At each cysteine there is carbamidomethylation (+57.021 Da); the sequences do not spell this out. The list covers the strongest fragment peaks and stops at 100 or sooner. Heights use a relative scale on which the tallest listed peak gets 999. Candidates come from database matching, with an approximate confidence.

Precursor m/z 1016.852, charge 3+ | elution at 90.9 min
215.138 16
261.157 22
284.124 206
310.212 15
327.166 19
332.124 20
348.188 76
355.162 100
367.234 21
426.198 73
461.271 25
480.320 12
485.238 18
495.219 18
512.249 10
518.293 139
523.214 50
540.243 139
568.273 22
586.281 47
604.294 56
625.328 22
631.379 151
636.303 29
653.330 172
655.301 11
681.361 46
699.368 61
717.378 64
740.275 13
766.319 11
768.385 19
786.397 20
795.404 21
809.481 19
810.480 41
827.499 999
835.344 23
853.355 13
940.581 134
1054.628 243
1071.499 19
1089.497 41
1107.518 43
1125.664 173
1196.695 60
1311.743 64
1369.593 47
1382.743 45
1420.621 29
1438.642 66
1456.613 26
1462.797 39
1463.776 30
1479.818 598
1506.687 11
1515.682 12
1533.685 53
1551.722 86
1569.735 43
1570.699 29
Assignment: LTGSSSALSSSEFDSLPADAANIPVLGLSNK, secure, 99%
Chemical formula: C131H214N34O49; Calculated mass: 3047.5299 Da; Explained intensity: 81%; Bonds covered: 15 of 30; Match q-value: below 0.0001; Source protein: Elongator complex protein 2 (SMACR_04413, A0A8S8ZPV1)
Ions assigned: 261.157 [y_2 +NK], 348.188 [y_3 +S], 461.271 [y_4 +L], 518.293 [y_5 +G], 631.379 [y_6 +L], 827.499 [y_8 +PV], 940.581 [y_9 +I], 1054.628 [y_10 +N], 1125.664 [y_11 +A], 1196.695 [y_12 +A], 1479.818 [y_15 +PAD], 215.138 [b_2 +LT], 604.294 [b_7], 717.378 [b_8 +L], 1107.518 [b_12], 1569.735 [b_16], 809.481 [y_8-H2O], 810.480 [y_8-NH3], 1462.797 [y_15-NH3], 586.281 [b_7-H2O], 699.368 [b_8-H2O], 786.397 [b_9-H2O], 1089.497 [b_12-H2O], 1438.642 [b_15-H2O], 1551.722 [b_16-H2O], 284.124 [internal PAD], 310.212 [internal IPV], 355.162 [internal PADA], 367.234 [internal PVLG], 426.198 [internal PADAA], 480.320 [internal PVLGL], 540.243 [internal PADAAN]

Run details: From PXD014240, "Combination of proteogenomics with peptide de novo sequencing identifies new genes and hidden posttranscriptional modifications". Species: Sordaria macrospora. Enzyme used for proteolysis: trypsin.